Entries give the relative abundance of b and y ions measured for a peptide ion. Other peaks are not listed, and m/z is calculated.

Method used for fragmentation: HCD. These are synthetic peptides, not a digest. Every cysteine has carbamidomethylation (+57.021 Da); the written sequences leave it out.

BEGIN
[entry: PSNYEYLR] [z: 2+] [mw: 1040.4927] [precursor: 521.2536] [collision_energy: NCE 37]
175.119 255 (y1)
185.092 161 (b2)
288.203 57 (y2)
299.135 70 (b3)
429.211 10 (y6(2+))
451.266 232 (y3)
462.198 17 (b4)
580.309 186 (y4)
591.241 15 (b5)
743.372 245 (y5)
857.415 439 (y6)
944.447 1000 (y7)
END

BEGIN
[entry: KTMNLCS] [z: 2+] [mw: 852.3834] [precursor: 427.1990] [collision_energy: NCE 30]
106.050 761 (y1)
230.150 75 (b2)
238.120 27 (b4(2+))
266.081 661 (y2)
294.662 130 (b5(2+))
361.190 114 (b3)
379.165 59 (y3)
475.233 675 (b4)
588.317 1000 (b5)
748.348 223 (b6)
END

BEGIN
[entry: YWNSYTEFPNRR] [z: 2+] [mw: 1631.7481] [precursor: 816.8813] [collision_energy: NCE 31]
175.119 521 (y1)
350.150 656 (b2)
464.193 154 (b3)
541.773 119 (y8(2+))
542.316 192 (y4)
551.225 107 (b4)
585.289 1000 (y9(2+))
642.310 289 (y10(2+))
689.384 403 (y5)
735.350 341 (y11(2+))
818.427 56 (y6)
919.474 69 (y7)
1082.538 56 (y8)
1169.570 64 (y9)
1283.613 147 (y10)
1458.644 67 (b11)
END

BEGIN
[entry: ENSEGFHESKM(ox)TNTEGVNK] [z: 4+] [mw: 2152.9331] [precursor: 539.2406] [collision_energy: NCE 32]
147.113 589 (y1)
244.093 128 (b2)
261.156 667 (y2)
360.224 159 (y3)
417.246 1000 (y4)
497.568 462 (y13(3+))
546.288 560 (y5)
546.591 152 (y14(3+))
565.598 784 (y15(3+))
608.612 240 (y16(3+))
637.623 838 (y17(3+))
647.336 633 (y6)
669.950 193 (b18(3+))
677.319 331 (y12(2+))
745.849 236 (y13(2+))
761.379 146 (y7)
847.894 150 (y15(2+))
862.427 264 (y8)
END

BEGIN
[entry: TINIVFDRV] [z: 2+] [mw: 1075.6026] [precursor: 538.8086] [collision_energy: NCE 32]
215.139 238 (b2)
274.187 133 (y2)
329.182 283 (b3)
374.721 2 (y6(2+))
389.214 42 (y3)
442.266 41 (b4)
536.283 366 (y4)
541.334 2 (b5)
635.351 637 (y5)
748.435 219 (y6)
862.478 1000 (y7)
959.531 4 (b8)
975.562 8 (y8)
END